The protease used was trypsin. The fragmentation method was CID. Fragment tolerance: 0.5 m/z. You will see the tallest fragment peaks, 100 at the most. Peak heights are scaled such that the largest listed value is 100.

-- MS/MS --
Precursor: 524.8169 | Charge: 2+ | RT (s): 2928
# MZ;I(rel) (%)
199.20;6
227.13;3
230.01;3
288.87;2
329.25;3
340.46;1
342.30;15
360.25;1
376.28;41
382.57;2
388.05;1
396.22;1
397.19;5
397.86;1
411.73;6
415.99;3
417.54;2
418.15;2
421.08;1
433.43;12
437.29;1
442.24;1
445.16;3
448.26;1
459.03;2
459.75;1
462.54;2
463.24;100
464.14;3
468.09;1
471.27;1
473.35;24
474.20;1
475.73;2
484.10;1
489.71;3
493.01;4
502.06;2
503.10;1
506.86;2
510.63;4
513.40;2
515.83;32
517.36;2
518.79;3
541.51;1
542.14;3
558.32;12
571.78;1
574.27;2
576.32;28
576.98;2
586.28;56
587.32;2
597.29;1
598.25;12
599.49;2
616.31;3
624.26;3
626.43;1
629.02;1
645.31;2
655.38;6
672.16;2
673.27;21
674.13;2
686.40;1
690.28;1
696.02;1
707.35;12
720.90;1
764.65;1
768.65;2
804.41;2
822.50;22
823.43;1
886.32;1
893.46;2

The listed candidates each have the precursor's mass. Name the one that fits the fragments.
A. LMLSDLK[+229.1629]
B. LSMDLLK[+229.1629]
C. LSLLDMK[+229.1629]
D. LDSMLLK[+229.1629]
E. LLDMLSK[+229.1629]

E - LLDMLSK[+229.1629]. Matched b and y ion counts: 6 for A, 4 for B, 5 for C, 4 for D and 12 for E.

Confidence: 99%
Interpreted peaks: y1 = 376.28, y2 = 463.24, y3 = 576.32, y4 = 707.35, y5 = 822.50, y5^2 = 411.73, b2 = 227.13, b3 = 342.30, b4 = 473.35, b5 = 586.28, b6 = 673.27, y5-H2O = 804.41, b6-H2O = 655.38, a2 = 199.20, y3-H2O or a5 = 558.32, precursor-H2O^2 = 515.83, y2 M+1 = 464.14, b4 M+1 = 474.20, b5 M+1 = 587.32, b6 M+1 = 674.13, y5 M+1 = 823.43